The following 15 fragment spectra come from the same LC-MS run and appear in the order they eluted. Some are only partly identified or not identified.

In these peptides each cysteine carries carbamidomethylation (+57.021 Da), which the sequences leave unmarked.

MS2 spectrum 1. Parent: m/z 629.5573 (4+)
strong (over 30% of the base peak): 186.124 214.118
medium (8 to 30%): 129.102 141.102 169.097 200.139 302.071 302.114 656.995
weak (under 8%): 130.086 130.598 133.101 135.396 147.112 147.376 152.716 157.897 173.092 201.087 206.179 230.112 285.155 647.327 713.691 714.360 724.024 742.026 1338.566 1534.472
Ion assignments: none
Potential peptides: unassigned
Measured neutral mass: 2514.200 Da

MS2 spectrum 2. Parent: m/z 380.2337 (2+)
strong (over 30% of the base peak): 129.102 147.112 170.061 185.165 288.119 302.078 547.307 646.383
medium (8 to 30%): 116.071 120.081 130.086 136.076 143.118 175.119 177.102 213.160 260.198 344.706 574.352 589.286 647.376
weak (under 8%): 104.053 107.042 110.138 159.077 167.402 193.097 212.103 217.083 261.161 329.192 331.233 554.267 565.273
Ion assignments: 147.11 y1 +K, 260.20 y2 +L, 331.23 y3 +A, 547.31 y5 +SE, 646.38 y6 +V, 213.16 b2 +IV, 129.10 y1-H2O, 130.09 y1-NH3, 185.17 a2, 217.08 SE internal, 288.12 SEA internal
Potential peptides: {"IVSEALK": 0.85}
Modifications: none | Precursor mass error: -1.3 ppm | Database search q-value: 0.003 | Organism: Liquorilactobacillus nagelii | Measured neutral mass: 758.453 Da

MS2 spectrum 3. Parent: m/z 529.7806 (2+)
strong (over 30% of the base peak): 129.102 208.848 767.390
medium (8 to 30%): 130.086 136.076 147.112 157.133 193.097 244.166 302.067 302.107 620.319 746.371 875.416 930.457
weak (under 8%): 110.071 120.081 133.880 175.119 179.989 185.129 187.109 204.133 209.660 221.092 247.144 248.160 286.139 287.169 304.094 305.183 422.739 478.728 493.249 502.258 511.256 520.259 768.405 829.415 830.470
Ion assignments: 147.11 y1 +K, 248.16 y2 +T, 620.32 y6, 767.39 y7 +F, 930.46 y8 +Y, 129.10 y1-H2O, 130.09 y1-NH3, 120.08 imm(F), 136.08 imm(Y)
Potential peptides: {"KYFGSDITK": 0.90}
Modifications: none | Precursor mass error: +2.1 ppm | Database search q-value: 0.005 | Organism: Liquorilactobacillus hordei | Measured neutral mass: 1057.547 Da

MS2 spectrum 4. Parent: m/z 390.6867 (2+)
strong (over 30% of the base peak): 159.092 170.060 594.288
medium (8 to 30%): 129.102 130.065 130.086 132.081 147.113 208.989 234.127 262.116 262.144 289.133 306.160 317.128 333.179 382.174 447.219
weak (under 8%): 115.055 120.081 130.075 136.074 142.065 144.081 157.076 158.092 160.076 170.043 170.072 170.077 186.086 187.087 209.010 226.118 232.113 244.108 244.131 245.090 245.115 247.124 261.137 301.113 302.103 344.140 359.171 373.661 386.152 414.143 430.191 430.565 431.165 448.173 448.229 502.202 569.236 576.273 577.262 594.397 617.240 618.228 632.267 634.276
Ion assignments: none
Potential peptides: unknown
Measured neutral mass: 779.359 Da

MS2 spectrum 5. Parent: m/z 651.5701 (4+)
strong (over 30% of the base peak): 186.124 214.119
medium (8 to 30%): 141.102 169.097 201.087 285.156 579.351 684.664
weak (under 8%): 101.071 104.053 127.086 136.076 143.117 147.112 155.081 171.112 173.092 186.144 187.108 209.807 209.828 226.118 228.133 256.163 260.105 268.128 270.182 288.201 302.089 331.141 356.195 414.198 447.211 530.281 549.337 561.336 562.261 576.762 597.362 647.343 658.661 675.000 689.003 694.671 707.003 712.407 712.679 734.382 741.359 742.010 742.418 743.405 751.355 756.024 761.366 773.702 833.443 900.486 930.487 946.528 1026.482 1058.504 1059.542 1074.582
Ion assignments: none
Potential peptides: no confident match
Measured neutral mass: 2602.251 Da

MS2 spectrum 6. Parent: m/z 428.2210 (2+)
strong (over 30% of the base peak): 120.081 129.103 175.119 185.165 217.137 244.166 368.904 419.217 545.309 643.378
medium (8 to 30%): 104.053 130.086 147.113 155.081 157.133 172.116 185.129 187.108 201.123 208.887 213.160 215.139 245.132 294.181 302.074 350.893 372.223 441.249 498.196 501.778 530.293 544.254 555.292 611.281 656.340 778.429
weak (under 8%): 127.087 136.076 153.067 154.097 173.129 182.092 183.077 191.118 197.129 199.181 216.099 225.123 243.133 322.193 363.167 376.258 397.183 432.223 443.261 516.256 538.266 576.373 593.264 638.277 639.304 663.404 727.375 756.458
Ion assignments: 147.11 y1 +K, 294.18 y2 +F, 441.25 y3 +F, 555.29 y4 +N, 656.34 y5 +T, 727.38 y6 +A, 129.10 y1-H2O, 130.09 y1-NH3, 538.27 y4-NH3, 182.09 b2-H2O, 183.08 b2-NH3, 397.18 b4-H2O, 544.25 b5-H2O, 419.22 p-H2O++, 363.17 TNF internal, 120.08 imm(F)
Potential peptides: {"QATNFFK": 0.98}
Modifications: none | Precursor mass error: -1.4 ppm | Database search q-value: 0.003 | Organism: Liquorilactobacillus hordei | Measured neutral mass: 854.427 Da
Probably co-isolated: VLISAPAGK [z=2] - 213.16 b2, 372.22 y4, 443.26 y5, 530.29 y6, 643.38 y7, 756.46 y8

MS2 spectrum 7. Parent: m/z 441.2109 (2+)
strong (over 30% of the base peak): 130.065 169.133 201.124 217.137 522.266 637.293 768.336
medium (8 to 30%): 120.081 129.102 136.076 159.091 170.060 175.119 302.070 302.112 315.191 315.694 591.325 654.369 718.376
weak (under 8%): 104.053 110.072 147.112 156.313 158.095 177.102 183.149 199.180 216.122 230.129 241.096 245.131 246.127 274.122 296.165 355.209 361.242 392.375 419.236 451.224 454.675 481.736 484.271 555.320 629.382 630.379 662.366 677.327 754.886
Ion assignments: 175.12 y1 +R, 451.22 y3 +FE, 522.27 y4 +A, 637.29 y5 +D, 768.34 y6 +M, 245.13 b2 +IM, 158.10 y1-NH3, 217.14 a2, 104.05 imm(M), 120.08 imm(F)
Potential peptides: {"IMDAFER": 0.90}
Modifications: none | Precursor mass error: -4.6 ppm | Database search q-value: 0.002 | Organism: Liquorilactobacillus hordei | Measured neutral mass: 880.407 Da

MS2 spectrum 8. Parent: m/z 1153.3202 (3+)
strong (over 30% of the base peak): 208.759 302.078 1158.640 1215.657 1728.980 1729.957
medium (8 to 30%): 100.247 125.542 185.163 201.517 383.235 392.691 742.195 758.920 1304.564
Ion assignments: none
Potential peptides: no reliable match
Measured neutral mass: 3456.939 Da

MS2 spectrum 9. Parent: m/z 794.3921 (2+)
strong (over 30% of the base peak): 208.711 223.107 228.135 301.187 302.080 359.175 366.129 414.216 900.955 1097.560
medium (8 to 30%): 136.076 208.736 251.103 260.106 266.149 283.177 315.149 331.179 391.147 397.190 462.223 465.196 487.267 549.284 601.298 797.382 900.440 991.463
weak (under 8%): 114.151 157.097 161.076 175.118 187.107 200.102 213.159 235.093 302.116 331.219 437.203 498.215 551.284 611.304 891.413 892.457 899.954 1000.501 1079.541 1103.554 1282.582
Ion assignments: none
Potential peptides: no reliable match
Measured neutral mass: 1586.770 Da

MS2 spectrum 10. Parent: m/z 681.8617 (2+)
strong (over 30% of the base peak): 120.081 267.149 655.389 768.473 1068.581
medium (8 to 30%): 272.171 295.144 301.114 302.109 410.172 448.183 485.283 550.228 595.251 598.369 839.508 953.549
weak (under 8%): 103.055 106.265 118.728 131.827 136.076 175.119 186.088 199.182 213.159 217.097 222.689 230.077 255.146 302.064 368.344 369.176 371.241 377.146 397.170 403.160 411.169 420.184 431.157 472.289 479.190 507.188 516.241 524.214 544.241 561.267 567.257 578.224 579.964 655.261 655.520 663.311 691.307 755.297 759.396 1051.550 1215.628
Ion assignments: 175.12 y1 +R, 272.17 y2 +P, 953.55 y9, 1068.58 y10 +D, 1215.63 y11 +F, 295.14 b2 +FF, 410.17 b3 +D, 255.15 y2-NH3, 1051.55 y10-NH3, 267.15 a2, 120.08 imm(F)
Potential peptides: {"FFDGSVVPKNPR": 0.50}
Measured neutral mass: 1361.709 Da

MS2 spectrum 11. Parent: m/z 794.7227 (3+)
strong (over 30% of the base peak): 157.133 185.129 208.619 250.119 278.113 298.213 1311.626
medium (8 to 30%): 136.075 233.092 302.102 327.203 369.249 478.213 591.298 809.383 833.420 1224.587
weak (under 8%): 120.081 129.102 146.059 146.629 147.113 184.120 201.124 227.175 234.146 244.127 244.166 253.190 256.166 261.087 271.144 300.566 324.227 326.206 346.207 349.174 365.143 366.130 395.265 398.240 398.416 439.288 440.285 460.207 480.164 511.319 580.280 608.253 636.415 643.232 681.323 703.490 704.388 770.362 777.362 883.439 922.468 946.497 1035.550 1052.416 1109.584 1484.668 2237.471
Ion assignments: none
Potential peptides: not identified
Measured neutral mass: 2381.146 Da
A peptide near this m/z would explain some peaks: NYSDYIEIIEDKS [z=2] - 234.15 y2, 278.11 b2, 349.17 y3, 365.14 b3, 478.21 y4, 591.30 y5, 643.23 b5, 833.42 y7, 1311.63 y11

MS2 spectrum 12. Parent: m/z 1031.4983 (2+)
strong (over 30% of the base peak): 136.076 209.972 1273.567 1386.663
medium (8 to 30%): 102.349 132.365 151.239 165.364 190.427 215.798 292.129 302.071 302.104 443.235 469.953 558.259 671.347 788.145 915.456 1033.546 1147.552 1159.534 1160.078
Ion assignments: none
Potential peptides: not identified
Measured neutral mass: 2060.982 Da

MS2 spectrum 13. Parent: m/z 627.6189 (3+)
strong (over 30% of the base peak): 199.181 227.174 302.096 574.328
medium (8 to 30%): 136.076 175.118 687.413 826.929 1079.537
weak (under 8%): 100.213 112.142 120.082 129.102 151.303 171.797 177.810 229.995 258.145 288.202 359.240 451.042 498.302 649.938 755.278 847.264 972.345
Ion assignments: none
Potential peptides: no confident match
Measured neutral mass: 1879.835 Da

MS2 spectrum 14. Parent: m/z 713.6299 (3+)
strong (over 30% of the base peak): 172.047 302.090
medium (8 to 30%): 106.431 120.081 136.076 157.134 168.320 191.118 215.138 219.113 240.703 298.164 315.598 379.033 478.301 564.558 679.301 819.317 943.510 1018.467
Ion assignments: none
Potential peptides: unidentified
Measured neutral mass: 2137.868 Da

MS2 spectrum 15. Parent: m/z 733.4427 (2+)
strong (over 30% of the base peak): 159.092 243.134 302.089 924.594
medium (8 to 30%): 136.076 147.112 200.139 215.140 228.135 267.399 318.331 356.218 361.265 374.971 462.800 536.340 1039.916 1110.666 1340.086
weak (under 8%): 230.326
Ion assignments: 147.11 y1 +K, 924.59 y8, 462.80 y8++, 1110.67 y9 +W, 243.13 b2 +EI, 356.22 b3 +I, 215.14 a2, 159.09 imm(W)
Potential peptides: {"EIIWPQNVILIK": 0.85}
Modifications: none | Precursor mass error: +0.3 ppm | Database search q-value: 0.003 | Organism: Liquorilactobacillus hordei | Measured neutral mass: 1464.871 Da

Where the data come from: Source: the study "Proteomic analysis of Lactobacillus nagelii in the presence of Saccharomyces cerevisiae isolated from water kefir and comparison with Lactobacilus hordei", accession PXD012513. Recorded for this sample: organism: Liquorilactobacillus hordei; strain: TMW 1.1822; material: whole culture cells; treatment: none (single culture); time: 10 hour; medium: water kefir medium. Digestion was done with trypsin. The fragmentation method was HCD, and the measurements were made on Q Exactive HF.